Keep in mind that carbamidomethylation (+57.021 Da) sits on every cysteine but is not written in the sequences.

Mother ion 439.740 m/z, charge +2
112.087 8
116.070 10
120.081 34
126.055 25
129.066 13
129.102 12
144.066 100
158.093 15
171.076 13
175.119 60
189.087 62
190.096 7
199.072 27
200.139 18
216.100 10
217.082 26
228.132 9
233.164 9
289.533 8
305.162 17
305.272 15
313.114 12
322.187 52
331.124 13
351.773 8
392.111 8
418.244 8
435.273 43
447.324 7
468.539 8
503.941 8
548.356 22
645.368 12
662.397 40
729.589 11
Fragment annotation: 175.119 y1 | 322.187 y2 | 435.273 y3 | 548.356 y4 | 662.397 y5 | 217.082 b2 | 331.124 b3 | 158.093 y1-NH3 | 305.162 y2-NH3 | 418.244 y3-NH3 | 645.368 y5-NH3 | 199.072 b2-H2O | 313.114 b3-H2O | 189.087 a2 | 200.139 internal NL-CO | 228.132 internal NL | 112.087 immonium R-NH3 | 120.081 immonium F
Likeliest peptide: DTNLIFR
Match confidence: high, 99%
Alternatives: none close
Modifications: none | Explained intensity: 64% | Bond coverage: 5 of 6 | Source protein: Dioxygenase related to 2-nitropropane dioxygenase (H16_B0757, Q0K370) | Residues: 224-230 | Protein's organism: Cupriavidus necator | Measured neutral mass: 877.465 Da | Residues whose order the peaks leave open: D1-T2

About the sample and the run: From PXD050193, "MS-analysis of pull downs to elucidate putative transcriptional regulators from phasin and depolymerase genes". Organism: Cupriavidus necator H16. Peptides were generated by digestion with trypsin. The data come from Q Exactive HF. The software merged each recognised isotope cluster into one peak at charge 1.